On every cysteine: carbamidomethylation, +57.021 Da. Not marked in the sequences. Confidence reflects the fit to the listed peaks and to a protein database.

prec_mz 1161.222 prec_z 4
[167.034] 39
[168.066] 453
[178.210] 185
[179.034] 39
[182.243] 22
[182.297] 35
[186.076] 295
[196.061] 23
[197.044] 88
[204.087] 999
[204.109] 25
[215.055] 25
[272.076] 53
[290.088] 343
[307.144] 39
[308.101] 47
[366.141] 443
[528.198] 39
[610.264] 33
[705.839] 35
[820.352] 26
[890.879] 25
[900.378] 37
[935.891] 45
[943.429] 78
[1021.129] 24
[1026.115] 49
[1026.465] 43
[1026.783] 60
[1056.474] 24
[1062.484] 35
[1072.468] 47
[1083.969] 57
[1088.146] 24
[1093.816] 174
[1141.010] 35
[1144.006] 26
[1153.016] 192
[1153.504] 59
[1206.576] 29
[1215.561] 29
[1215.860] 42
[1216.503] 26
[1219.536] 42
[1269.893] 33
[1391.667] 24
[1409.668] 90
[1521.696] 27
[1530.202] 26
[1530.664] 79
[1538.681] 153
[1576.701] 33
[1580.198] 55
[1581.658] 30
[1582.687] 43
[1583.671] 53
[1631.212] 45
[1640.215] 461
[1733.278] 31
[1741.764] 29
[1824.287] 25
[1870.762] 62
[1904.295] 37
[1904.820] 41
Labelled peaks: nothing assigned
First choice: none found
Observed mass: 4640.859 Da

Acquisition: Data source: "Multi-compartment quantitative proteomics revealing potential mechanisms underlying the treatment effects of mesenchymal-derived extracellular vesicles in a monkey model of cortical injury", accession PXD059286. The sample material stems from Macaca mulatta. The sample: material: depleted plasma; health: cortical injury of primary motor cortex; time: 14 days after injury (before second infusion). The protease here was trypsin. Acquisition: HCD on Orbitrap Fusion Lumos.